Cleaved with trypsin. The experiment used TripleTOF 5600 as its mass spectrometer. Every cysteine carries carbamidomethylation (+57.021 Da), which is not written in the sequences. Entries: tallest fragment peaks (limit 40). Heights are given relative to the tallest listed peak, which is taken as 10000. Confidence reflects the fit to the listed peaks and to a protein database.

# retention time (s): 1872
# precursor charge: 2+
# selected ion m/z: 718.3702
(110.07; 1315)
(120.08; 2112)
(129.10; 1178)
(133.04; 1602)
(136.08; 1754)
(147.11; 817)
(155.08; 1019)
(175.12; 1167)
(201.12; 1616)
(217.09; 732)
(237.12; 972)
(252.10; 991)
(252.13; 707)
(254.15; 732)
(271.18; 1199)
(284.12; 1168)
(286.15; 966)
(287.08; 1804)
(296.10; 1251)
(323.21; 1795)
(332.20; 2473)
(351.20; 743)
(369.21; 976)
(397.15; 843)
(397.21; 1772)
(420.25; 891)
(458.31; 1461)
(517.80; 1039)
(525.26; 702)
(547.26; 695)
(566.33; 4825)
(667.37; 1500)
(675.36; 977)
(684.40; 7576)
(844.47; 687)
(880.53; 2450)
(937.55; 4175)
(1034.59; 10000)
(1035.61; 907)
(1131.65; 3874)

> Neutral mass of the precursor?
Mass (neutral) 1434.726 Da, computed as (m/z − 1.00728) × 2.

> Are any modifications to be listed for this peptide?
No.

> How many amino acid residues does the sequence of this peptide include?
Peptide length = 14 residues.

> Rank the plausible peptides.
GSCPPGPVPEGLIR
Estimated probability: 99%

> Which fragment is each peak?
y1 at 175.12; y4 at 458.31; y6 at 684.40; y8 at 880.53; y9 at 937.55; y10 at 1034.59; y10^2+ at 517.80; y11 at 1131.65; y11^2+ at 566.33; y2-NH3 at 271.18; y6-NH3 at 667.37; b3-H2O at 287.08; int PG at 155.08; int PPG at 252.13; int GPV at 254.15; int PGPV at 351.20; int PEGL at 397.21; immonium C(cam) at 133.04